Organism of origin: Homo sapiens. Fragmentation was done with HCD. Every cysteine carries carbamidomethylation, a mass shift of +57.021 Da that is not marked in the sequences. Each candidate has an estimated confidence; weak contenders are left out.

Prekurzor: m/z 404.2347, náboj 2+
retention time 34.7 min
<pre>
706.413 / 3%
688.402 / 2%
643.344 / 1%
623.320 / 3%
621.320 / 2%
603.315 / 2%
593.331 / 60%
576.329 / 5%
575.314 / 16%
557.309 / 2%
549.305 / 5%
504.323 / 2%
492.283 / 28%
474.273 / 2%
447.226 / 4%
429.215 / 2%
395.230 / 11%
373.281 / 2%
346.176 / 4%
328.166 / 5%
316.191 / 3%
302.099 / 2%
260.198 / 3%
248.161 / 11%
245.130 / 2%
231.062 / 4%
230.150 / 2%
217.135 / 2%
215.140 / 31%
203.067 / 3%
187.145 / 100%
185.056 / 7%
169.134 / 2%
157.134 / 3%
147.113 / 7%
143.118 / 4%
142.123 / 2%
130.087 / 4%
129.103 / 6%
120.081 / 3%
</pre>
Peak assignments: 147.11 (y1), 248.16 (y2), 395.23 (y3), 492.28 (y4), 593.33 (y5), 706.41 (y6), 215.14 (b2), 316.19 (b3), 129.10 (y1-H2O), 130.09 (y1-NH3), 230.15 (y2-H2O), 474.27 (y4-H2O), 688.40 (y6-H2O), 643.34 (b6-H2O), 187.15 (a2), 217.14 (internal-PF-CO), 245.13 (internal-PF), 328.17 (internal-TPF-H2O), 346.18 (internal-TPF), 447.23 (internal-TPFT), 120.08 (F immonium)
Peptide call: TLTPFTK (high)
Molecular formula: C38H62N8O11; Share of listed intensity explained: 81%; Backbone bonds with an ion: 6 of 6; Species: Homo sapiens; Measured neutral mass: 806.455 Da; Residues whose order the peaks leave open: none